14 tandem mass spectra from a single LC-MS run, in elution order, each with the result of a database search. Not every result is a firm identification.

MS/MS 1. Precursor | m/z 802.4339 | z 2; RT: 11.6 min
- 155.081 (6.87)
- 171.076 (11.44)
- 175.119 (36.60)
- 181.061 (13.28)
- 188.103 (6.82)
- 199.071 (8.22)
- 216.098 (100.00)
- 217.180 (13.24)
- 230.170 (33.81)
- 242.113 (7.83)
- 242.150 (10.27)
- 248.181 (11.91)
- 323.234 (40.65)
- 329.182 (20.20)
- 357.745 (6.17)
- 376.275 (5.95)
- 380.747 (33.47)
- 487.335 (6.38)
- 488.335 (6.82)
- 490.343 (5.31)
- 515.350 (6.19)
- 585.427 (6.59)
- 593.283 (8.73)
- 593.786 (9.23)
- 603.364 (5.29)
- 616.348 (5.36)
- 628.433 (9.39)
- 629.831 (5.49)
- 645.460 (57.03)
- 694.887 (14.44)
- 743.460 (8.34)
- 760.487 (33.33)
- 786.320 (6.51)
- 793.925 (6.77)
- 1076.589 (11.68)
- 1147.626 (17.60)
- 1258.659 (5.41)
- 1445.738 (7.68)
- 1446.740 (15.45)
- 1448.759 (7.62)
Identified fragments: [(175.119, "y1"), (188.103, "a2"), (199.071, "b2-NH3"), (216.098, "b2"), (230.170, "whole tag"), (242.150, "internal-QL"), (329.182, "b3"), (515.350, "y2-NH3"), (628.433, "y3-NH3"), (629.831, "y9-NH3++"), (645.460, "y3"), (694.887, "y10++"), (743.460, "y4-NH3"), (760.487, "y4"), (793.925, "parent-NH3++"), (1076.589, "y7"), (1147.626, "y8"), (1258.659, "y9-NH3")]
Best match: SQLQASNDDLK[TMT6plex]R
How sure: 99%
Other possibilities: none in contention
Elemental formula: C63[13C]4H115N20[15N]O24
Share of listed intensity explained: 62%
Neutral mass: 1602.853 Da
Residues the ladder does not order: S1-Q2, S6-D8, L10-K11

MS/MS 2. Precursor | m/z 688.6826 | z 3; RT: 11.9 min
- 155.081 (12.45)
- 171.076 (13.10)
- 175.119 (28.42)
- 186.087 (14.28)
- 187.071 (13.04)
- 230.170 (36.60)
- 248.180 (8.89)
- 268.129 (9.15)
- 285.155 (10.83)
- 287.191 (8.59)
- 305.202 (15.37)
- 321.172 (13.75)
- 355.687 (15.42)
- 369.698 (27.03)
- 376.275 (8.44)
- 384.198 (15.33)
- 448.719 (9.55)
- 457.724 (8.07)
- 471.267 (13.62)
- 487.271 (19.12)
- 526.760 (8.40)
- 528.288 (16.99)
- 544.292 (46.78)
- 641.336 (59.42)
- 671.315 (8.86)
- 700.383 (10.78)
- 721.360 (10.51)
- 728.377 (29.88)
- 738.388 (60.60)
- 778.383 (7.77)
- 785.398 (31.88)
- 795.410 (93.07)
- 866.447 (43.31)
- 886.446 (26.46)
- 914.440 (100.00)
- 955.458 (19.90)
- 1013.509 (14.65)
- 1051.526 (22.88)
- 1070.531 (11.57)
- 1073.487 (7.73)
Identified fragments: [(155.081, "internal-GP"), (171.076, "internal-P[Oxidation]G"), (175.119, "y1"), (186.087, "internal-GQ"), (187.071, "internal-GE"), (230.170, "whole tag"), (268.129, "internal-GPP[Oxidation]"), (285.155, "internal-VGQ"), (287.191, "b1"), (321.172, "y7++"), (369.698, "y8++"), (471.267, "y5"), (487.271, "b3"), (528.288, "y6"), (544.292, "b4"), (700.383, "a6"), (721.360, "y8-NH3"), (728.377, "b6"), (738.388, "y8"), (778.383, "y9-NH3"), (785.398, "b7"), (795.410, "y9"), (866.447, "y10"), (886.446, "a8"), (914.440, "b8"), (1013.509, "b9"), (1051.526, "y12"), (1070.531, "b10")]
Best match: [TMT6plex]-GP[Oxidation]SGPSGEVGQAGPP[Oxidation]GPAGAR
How sure: 75%
Other possibilities: none in contention
Neutral mass: 2063.026 Da

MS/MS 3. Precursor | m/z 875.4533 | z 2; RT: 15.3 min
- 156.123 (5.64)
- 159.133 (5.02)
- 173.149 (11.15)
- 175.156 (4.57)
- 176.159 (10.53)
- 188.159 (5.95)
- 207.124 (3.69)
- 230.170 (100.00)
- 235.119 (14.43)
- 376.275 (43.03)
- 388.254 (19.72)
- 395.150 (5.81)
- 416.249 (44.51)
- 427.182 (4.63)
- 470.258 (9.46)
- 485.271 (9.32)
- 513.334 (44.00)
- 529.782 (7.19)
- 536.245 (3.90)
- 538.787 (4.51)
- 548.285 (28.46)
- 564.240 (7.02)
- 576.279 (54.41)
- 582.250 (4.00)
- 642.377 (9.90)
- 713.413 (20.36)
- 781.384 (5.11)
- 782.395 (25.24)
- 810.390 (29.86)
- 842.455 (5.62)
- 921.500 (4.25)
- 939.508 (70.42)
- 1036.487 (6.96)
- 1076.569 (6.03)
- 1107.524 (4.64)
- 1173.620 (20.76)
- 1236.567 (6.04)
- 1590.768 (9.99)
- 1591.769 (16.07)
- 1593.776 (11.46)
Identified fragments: [(207.124, "internal-PH-CO"), (230.170, "whole tag"), (235.119, "internal-PH"), (376.275, "y1"), (388.254, "a1"), (395.150, "internal-C[Carbamidomethyl]PH"), (416.249, "b1"), (427.182, "internal-PEAE"), (470.258, "y6++"), (513.334, "y2"), (529.782, "y7-H2O++"), (538.787, "y7++"), (548.285, "a2"), (564.240, "internal-PEAEH"), (576.279, "b2"), (642.377, "y3"), (713.413, "y4"), (782.395, "a4"), (810.390, "b4"), (842.455, "y5"), (921.500, "y6-H2O"), (939.508, "y6"), (1036.487, "b6"), (1076.569, "y7"), (1107.524, "b7"), (1173.620, "y8"), (1236.567, "b8")]
Best match: [TMT6plex]-WC[Carbamidomethyl]PHPEAEHK[TMT6plex] as its M+1 isotope
How sure: 99%
Other possibilities: none in contention
Elemental formula: C73[13C]8H119N19[15N]2O20S
Share of listed intensity explained: 85%
Neutral mass: 1748.892 Da (M+1 peak)
Residues the ladder does not order: none

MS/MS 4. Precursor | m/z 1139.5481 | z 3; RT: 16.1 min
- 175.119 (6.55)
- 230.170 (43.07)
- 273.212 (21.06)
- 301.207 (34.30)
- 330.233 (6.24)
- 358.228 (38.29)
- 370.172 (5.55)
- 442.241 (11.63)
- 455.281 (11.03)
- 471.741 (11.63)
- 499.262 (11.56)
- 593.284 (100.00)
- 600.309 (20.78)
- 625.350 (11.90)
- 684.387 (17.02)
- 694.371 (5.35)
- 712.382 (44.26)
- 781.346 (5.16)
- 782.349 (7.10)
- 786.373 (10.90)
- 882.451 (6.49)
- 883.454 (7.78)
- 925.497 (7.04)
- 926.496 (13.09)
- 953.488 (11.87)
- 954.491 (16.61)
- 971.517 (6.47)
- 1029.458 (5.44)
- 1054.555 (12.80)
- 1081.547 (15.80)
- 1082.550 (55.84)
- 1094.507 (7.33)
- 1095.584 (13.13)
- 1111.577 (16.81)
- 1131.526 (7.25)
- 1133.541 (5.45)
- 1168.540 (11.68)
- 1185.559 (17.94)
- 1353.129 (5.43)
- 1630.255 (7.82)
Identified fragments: [(175.119, "y1"), (230.170, "whole tag"), (273.212, "a1"), (301.207, "b1"), (330.233, "a2"), (358.228, "b2"), (370.172, "internal-P[Oxidation]GAQ"), (442.241, "y4"), (455.281, "b3"), (471.741, "y9++"), (499.262, "y5"), (593.284, "y12++"), (600.309, "y6"), (625.350, "b5"), (684.387, "a6"), (694.371, "b6-H2O"), (712.382, "b6"), (786.373, "y8"), (882.451, "b8"), (925.497, "a9"), (953.488, "b9"), (1081.547, "b10"), (1131.526, "y25-NH3++"), (1133.541, "parent-H2O+++"), (1168.540, "y26++"), (1185.559, "y12"), (1353.129, "y30++")]
Best match: [TMT6plex]-AGPP[Oxidation]GSP[Oxidation]GAQGPPGPSGATGLSGDGGERGETGPP[Oxidation]GR
How sure: 35%
Other possibilities: none in contention
Neutral mass: 3415.622 Da

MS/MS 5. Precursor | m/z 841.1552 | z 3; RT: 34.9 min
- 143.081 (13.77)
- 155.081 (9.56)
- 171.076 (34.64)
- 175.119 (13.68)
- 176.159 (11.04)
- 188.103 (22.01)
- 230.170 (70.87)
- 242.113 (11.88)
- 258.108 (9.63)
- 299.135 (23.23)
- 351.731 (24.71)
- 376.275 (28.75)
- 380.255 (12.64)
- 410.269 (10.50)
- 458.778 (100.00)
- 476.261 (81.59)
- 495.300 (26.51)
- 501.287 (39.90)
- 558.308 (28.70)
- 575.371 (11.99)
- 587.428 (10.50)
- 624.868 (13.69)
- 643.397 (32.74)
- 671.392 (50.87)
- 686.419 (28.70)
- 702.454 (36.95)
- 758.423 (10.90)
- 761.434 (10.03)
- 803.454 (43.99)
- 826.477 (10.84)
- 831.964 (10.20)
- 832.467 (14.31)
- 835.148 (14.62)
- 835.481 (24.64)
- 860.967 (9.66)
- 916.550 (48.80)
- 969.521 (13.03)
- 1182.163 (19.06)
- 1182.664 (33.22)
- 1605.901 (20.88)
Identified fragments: [(230.170, "whole tag"), (351.731, "b2++"), (376.275, "y1"), (380.255, "y4++"), (458.778, "b4++"), (495.300, "y6++"), (587.428, "b1"), (702.454, "b2"), (758.423, "b10-NH3++"), (803.454, "y12++"), (835.148, "parent-H2O+++"), (835.481, "parent-NH3+++"), (860.967, "y13++"), (916.550, "b4"), (1605.901, "y12")]
Best match: [TMT6plex]-K[TMT6plex]DVN[Deamidated]TLTTAETENLRK[TMT6plex]
How sure: 80%
Other possibilities: none in contention
Neutral mass: 2520.444 Da

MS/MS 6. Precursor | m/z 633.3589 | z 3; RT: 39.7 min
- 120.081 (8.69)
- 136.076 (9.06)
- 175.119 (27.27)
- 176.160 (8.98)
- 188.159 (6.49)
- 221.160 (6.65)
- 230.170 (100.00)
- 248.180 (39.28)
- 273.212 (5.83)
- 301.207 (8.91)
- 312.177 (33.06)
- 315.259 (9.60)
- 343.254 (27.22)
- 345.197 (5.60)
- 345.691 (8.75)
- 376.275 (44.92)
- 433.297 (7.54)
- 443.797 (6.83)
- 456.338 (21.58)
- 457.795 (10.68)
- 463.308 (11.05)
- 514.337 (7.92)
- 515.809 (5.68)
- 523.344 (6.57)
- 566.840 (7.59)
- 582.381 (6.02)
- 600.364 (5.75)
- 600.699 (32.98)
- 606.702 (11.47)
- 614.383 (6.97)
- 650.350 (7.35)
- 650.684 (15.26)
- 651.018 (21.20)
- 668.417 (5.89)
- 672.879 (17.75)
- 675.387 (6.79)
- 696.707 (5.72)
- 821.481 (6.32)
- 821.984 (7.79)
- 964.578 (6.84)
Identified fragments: [(175.119, "y1"), (230.170, "whole tag"), (312.177, "y2"), (457.795, "b4++"), (514.337, "b5++")]
Best match: [TMT6plex]-K[TMT6plex]AQQLIEEADHR as its M+2 isotope
How sure: 45%
Other possibilities: none in contention
Neutral mass: 1897.055 Da (M+2 peak)

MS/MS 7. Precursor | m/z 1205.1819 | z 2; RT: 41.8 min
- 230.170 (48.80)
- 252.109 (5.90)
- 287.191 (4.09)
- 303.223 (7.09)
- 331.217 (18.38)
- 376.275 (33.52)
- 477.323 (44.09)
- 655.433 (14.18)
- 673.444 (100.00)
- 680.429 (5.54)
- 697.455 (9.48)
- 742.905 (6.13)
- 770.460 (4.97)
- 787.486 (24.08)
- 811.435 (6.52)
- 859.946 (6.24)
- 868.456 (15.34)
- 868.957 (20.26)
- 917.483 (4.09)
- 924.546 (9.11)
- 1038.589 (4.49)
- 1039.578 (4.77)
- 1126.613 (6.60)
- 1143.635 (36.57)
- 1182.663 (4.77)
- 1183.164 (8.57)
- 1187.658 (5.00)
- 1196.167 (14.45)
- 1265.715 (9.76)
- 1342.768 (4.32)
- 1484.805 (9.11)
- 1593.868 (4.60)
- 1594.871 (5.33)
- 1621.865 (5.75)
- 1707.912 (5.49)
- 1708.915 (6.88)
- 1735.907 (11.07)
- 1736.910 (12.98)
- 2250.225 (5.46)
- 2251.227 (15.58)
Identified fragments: [(230.170, "whole tag"), (252.109, "internal-NH"), (303.223, "a1"), (331.217, "b1"), (376.275, "y1"), (477.323, "y2"), (655.433, "y4-H2O"), (673.444, "y4"), (680.429, "b4-NH3"), (697.455, "b4"), (742.905, "b11++"), (770.460, "y5-NH3"), (787.486, "y5"), (811.435, "b12++"), (859.946, "b13-NH3++"), (868.456, "b13++"), (868.957, "b13++ 13C"), (924.546, "y6"), (1038.589, "y7"), (1039.578, "y16++"), (1126.613, "b8-NH3"), (1143.635, "b8"), (1196.167, "parent-NH3++"), (1265.715, "y9"), (1484.805, "b11"), (1593.868, "a12"), (1594.871, "a12 13C"), (1621.865, "b12"), (1707.912, "a13"), (1708.915, "a13 13C"), (1735.907, "b13"), (1736.910, "b13 13C")]
Best match: [TMT6plex]-TPLRPFSDNINHNPVTK[TMT6plex] as its M+1 isotope
How sure: 99%
Other possibilities: none in contention
Elemental formula: C102[13C]8H176N28[15N]2O30
Share of listed intensity explained: 91%
Neutral mass: 2408.349 Da (M+1 peak)
Residues the ladder does not order: P2-R4, P5-D8, N9-I10, P14-V15

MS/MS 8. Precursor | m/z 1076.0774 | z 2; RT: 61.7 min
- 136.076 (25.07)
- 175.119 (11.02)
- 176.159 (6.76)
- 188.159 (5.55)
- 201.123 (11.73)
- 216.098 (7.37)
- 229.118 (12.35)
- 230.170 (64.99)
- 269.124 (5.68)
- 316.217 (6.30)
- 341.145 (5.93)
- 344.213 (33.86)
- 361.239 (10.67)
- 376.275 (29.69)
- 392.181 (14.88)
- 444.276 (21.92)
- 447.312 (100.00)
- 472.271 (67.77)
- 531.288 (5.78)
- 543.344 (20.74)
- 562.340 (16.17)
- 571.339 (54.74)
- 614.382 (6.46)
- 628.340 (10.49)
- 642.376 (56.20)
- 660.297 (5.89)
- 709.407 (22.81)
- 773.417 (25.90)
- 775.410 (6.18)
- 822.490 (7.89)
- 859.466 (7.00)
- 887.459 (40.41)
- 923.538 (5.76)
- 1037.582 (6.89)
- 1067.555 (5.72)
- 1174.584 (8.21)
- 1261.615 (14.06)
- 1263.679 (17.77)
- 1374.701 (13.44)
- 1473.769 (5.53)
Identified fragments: [(216.098, "internal-NT"), (230.170, "whole tag"), (316.217, "a1"), (341.145, "internal-NPE"), (344.213, "b1"), (376.275, "y1"), (444.276, "a2"), (447.312, "y2"), (472.271, "b2"), (543.344, "a3"), (562.340, "y3"), (571.339, "b3"), (614.382, "a4"), (642.376, "b4"), (709.407, "y4"), (773.417, "b5"), (822.490, "y5"), (859.466, "a6"), (887.459, "b6"), (923.538, "y6"), (1037.582, "y7"), (1263.679, "y9")]
Best match: [TMT6plex]-NQVAMNPENTIFDAK[TMT6plex] as its M+1 isotope
How sure: 90%
Other possibilities: none in contention
Elemental formula: C88[13C]8H154N22[15N]2O29S
Share of listed intensity explained: 78%
Neutral mass: 2150.140 Da (M+1 peak)
Residues the ladder does not order: P7-E8

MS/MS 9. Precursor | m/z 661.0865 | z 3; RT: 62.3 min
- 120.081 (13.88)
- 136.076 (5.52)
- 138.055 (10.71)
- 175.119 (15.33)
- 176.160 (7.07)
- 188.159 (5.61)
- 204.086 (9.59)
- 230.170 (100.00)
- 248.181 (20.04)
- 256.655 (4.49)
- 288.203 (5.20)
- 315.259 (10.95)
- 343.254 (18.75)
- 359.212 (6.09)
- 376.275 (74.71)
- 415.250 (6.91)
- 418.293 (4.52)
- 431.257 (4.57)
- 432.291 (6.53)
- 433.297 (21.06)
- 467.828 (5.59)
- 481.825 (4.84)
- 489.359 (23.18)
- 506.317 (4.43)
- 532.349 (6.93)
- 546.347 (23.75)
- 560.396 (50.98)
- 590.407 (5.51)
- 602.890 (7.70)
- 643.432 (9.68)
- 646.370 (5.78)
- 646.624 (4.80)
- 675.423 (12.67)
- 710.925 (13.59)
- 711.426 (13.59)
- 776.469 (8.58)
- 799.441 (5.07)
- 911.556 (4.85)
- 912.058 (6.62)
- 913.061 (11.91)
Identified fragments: [(136.076, "immonium Y"), (230.170, "whole tag"), (315.259, "a1"), (343.254, "b1"), (376.275, "y1"), (432.291, "b3++"), (481.825, "b4++"), (489.359, "y2"), (506.317, "b2"), (546.347, "b5++"), (560.396, "y3"), (602.890, "b6++"), (675.423, "y4"), (710.925, "b8++"), (711.426, "b8++ 13C"), (776.469, "y5")]
Best match: [TMT6plex]-LYK[TMT6plex]VEITDALK[TMT6plex] as its M+1 isotope
How sure: 99%
Other possibilities: none in contention
Elemental formula: C84[13C]12H161N16[15N]3O24
Share of listed intensity explained: 65%
Neutral mass: 1980.238 Da (M+1 peak)
Residues the ladder does not order: none

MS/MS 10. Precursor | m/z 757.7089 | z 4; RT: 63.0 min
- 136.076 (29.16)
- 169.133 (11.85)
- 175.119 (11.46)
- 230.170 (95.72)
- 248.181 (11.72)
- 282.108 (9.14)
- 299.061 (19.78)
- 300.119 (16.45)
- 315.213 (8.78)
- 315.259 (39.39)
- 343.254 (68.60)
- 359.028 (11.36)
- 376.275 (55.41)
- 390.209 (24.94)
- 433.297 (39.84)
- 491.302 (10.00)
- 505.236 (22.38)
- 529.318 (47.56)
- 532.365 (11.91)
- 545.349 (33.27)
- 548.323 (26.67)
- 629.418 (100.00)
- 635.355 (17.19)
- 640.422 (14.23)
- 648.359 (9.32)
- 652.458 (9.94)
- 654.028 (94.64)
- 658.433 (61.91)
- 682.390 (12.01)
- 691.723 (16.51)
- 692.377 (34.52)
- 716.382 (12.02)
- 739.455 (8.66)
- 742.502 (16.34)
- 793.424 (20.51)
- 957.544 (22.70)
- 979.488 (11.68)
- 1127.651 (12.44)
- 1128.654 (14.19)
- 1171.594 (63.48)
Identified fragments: [(230.170, "whole tag"), (315.213, "y4++"), (315.259, "a1"), (343.254, "b1"), (376.275, "y1"), (433.297, "y2"), (529.318, "b3"), (532.365, "y3"), (629.418, "y4"), (654.028, "b16+++"), (691.723, "b17+++"), (739.455, "b5"), (742.502, "y5")]
Best match: [TMT6plex]-LADPLIVHRPAHASHDILVIPVGK[TMT6plex] as its M+1 isotope
How sure: 90%
Other possibilities: none in contention
Elemental formula: C134[13C]8H234N36[15N]2O34
Share of listed intensity explained: 52%
Neutral mass: 3026.806 Da (M+1 peak)
Residues the ladder does not order: A2-D3, P4-L5, I6-D16, L18-V19

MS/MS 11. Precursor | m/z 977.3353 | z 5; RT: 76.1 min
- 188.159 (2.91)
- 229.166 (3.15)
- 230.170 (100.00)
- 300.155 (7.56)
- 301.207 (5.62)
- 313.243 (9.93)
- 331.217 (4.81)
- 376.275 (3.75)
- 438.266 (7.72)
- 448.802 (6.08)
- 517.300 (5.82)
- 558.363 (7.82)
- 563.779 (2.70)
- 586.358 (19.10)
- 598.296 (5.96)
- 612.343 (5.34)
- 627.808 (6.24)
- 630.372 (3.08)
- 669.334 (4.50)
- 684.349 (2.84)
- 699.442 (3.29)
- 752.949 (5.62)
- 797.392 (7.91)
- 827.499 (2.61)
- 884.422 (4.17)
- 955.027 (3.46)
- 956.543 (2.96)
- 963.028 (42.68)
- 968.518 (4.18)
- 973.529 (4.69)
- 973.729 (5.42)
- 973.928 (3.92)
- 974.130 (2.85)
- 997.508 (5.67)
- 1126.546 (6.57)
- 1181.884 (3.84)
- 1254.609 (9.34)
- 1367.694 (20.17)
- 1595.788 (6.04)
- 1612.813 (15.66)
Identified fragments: [(230.170, "whole tag"), (331.217, "b1"), (376.275, "y1"), (448.802, "y3++"), (630.372, "y6++"), (752.949, "b10++")]
Best match: [TMT6plex]-TPLK[TMT6plex]PFSFGAPYNLNSHTQEFSK[TMT6plex]PEDTFDYK[TMT6plex]K[TMT6plex] as its M+3 isotope
How sure: 55%
Other possibilities: none in contention
Neutral mass: 4881.640 Da (M+3 peak)

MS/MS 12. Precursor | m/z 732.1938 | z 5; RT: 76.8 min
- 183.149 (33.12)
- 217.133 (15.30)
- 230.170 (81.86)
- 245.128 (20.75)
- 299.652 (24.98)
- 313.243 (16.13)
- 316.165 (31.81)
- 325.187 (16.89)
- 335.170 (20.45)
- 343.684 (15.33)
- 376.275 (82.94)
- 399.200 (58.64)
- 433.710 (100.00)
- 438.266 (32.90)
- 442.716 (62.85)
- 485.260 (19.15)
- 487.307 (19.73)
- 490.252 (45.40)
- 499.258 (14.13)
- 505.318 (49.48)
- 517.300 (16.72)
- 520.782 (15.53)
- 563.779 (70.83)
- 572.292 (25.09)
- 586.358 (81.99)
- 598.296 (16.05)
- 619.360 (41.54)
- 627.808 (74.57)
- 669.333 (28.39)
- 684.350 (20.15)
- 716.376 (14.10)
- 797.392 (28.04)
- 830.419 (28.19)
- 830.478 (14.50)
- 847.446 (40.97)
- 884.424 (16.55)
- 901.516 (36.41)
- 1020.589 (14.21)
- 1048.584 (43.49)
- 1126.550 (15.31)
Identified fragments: [(217.133, "internal-PF-CO"), (230.170, "whole tag"), (245.128, "internal-PF"), (299.652, "b3++"), (316.165, "internal-PFA"), (325.187, "internal-PLN"), (335.170, "b4++"), (376.275, "y1"), (399.200, "b5++"), (433.710, "b6-H2O++"), (438.266, "b2"), (442.716, "b6++"), (487.307, "y2-H2O"), (490.252, "b7-H2O++"), (499.258, "b7++"), (505.318, "y2"), (520.782, "y7-NH3++"), (563.779, "b8++"), (586.358, "internal-PMK[TMT6plex]"), (598.296, "b3"), (619.360, "y3"), (627.808, "b9++"), (669.333, "b4"), (684.350, "b10++"), (716.376, "y4-NH3"), (797.392, "b5"), (830.419, "y5-NH3"), (830.478, "internal-PMK[TMT6plex]PF"), (847.446, "y5"), (884.424, "b6"), (901.516, "internal-PMK[TMT6plex]PFA"), (1126.550, "b8")]
Best match: [TMT6plex]-AHC[Carbamidomethyl]AQSIEQLPMK[TMT6plex]PFAFPSPLNNNEK[TMT6plex] as its M+1 isotope
How sure: 99%
Other possibilities: none in contention
Elemental formula: C155[13C]12H262N39[15N]3O45S2
Share of listed intensity explained: 87%
Neutral mass: 3655.933 Da (M+1 peak)
Residues the ladder does not order: A1-H2, P11-L21

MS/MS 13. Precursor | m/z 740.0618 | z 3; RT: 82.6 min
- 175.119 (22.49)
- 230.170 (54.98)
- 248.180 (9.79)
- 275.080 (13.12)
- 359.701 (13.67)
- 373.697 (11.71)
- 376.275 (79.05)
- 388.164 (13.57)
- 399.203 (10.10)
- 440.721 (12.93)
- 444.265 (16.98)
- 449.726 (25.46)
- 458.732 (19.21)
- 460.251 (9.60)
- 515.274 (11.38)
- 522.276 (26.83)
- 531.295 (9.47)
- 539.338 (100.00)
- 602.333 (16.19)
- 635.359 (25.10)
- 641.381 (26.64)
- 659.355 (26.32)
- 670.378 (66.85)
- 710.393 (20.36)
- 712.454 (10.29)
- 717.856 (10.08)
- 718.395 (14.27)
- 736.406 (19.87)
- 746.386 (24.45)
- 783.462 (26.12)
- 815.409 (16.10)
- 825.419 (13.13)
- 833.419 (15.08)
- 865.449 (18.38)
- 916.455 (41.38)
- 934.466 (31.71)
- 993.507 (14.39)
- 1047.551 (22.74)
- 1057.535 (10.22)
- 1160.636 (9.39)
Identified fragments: [(175.119, "y1"), (230.170, "whole tag"), (460.251, "y4"), (522.276, "b2"), (635.359, "b3"), (710.393, "y6"), (718.395, "b4-H2O"), (736.406, "b4"), (825.419, "y7"), (865.449, "b5"), (993.507, "b6")]
Best match: [TMT6plex]-YEITEQLTALDLHIGDR as its M+2 isotope
How sure: 90%
Other possibilities: none in contention
Elemental formula: C95[13C]4H159N24[15N]O32
Share of listed intensity explained: 25%
Neutral mass: 2217.164 Da (M+2 peak)
Residues the ladder does not order: Y1-E2, L7-L10, L12-H13, I14-D16

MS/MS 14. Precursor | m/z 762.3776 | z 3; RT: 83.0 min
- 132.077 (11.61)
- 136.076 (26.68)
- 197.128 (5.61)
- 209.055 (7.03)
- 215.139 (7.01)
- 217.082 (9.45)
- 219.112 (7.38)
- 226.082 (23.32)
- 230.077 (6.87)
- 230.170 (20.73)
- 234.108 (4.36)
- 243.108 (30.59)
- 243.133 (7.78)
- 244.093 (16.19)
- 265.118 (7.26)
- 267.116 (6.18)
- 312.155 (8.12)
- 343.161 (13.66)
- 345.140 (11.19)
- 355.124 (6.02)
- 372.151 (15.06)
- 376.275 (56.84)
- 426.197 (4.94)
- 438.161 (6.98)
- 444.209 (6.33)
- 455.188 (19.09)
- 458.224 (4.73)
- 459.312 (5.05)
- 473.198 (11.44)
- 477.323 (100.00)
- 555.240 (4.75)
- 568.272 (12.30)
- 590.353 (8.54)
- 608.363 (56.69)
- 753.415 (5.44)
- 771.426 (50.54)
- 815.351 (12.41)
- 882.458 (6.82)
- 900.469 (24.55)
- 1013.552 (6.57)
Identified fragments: [(136.076, "immonium Y"), (197.128, "internal-TI-H2O"), (215.139, "internal-TI"), (217.082, "internal-TD"), (226.082, "b2-NH3"), (230.077, "internal-ND"), (230.170, "whole tag"), (243.108, "b2"), (243.133, "internal-LE"), (244.093, "internal-DQ"), (343.161, "internal-IND"), (345.140, "internal-TDQ"), (355.124, "b3-NH3"), (372.151, "b3"), (376.275, "y1"), (444.209, "internal-TIND"), (455.188, "b4-H2O"), (458.224, "internal-ETIN"), (459.312, "y2-H2O"), (473.198, "b4"), (477.323, "y2"), (568.272, "b5-H2O"), (590.353, "y3-H2O"), (608.363, "y3"), (753.415, "y4-H2O"), (771.426, "y4"), (815.351, "b7"), (882.458, "y5-H2O"), (900.469, "y5"), (1013.552, "y6")]
Best match: NQETINDLTDQLEYMTK[TMT6plex]
How sure: 99%
Other possibilities: none in contention
Elemental formula: C94[13C]4H158N23[15N]O36S
Share of listed intensity explained: 90%
Neutral mass: 2284.111 Da
Residues the ladder does not order: N1-Q2, I5-D7, L8-Q11

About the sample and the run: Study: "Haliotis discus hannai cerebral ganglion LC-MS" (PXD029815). Source species: Haliotis discus hannai. The sample: run type: fraction series; material: cerebral ganglion; time of day: 00:00 (group D) and 12:00 (group L) mixed in TMT set. The peptides result from digestion with trypsin. For these measurements the instrument was LTQ FT and fragmentation was done by HCD.